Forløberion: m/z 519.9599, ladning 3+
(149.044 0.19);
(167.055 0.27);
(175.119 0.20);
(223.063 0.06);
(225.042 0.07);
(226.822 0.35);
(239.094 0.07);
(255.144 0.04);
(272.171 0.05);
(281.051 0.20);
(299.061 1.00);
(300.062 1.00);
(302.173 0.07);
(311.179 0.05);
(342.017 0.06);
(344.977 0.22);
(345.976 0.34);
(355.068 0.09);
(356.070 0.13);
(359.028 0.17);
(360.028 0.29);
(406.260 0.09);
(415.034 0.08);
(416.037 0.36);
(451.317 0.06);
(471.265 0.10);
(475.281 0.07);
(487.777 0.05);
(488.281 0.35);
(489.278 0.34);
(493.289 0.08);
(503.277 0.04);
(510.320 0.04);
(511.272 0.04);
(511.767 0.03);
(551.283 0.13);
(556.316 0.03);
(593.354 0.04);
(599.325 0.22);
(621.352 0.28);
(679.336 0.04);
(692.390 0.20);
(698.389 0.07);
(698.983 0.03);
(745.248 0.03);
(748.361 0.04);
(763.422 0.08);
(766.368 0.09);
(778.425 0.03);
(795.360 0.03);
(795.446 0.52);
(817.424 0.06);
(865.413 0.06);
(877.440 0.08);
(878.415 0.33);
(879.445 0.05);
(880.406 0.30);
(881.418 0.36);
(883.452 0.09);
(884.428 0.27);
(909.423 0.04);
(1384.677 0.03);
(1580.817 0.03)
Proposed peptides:
  (+304.21)-TSQAAPVQAQPR | 99%
Modified residues: a TMTpro tag on the N-terminus
Chemical formula: C60[13C]7H113N19[15N]2O21
Monoisotopic mass: 1556.8595 Da
Intensity explained: 20%
Bonds covered: 10 of 11
Measured neutral mass: 1556.858 Da
Interpreted peaks: 175.119 = y1; 255.144 = y2-NH3; 272.171 = y2; 406.260 = b1; 471.265 = y4; 475.281 = b2-H2O; 493.289 = b2; 593.354 = a3; 599.325 = y5; 621.352 = b3; 692.390 = b4; 698.389 = y6; 763.422 = b5; 778.425 = y7-NH3; 795.446 = y7

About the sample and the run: Protein digestion was performed with trypsin. Tandem mass spectra were obtained on Orbitrap Fusion Lumos.